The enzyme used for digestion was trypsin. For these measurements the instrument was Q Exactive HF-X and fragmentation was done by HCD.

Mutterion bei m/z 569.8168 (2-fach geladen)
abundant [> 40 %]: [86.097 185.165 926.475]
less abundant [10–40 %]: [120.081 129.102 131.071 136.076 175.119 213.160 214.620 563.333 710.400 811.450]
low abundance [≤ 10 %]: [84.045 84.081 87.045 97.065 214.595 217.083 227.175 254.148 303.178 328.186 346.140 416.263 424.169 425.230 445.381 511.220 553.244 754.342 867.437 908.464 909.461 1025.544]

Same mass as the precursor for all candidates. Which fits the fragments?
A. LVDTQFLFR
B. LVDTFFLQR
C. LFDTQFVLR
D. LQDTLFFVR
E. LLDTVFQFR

LVDTFFLQR, labeled B. Count of matched b and y ions: 7 for A, 10 for B, 2 for C, 2 for D and 3 for E.

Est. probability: 0.99
Interpreted peaks: 84.045 [imm(Q-NH3)]; 86.097 [imm(L/I)]; 120.081 [imm(F)]; 175.119 [y1]; 185.165 [a2]; 213.160 [b2]; 217.083 [internal DT]; 303.178 [y2]; 328.186 [b3]; 416.263 [y3]; 511.220 [internal DTFF]; 563.333 [y4]; 710.400 [y5]; 811.450 [y6]; 908.464 [y7-H2O]; 909.461 [y7-H2O 13C]; 926.475 [y7]; 1025.544 [y8]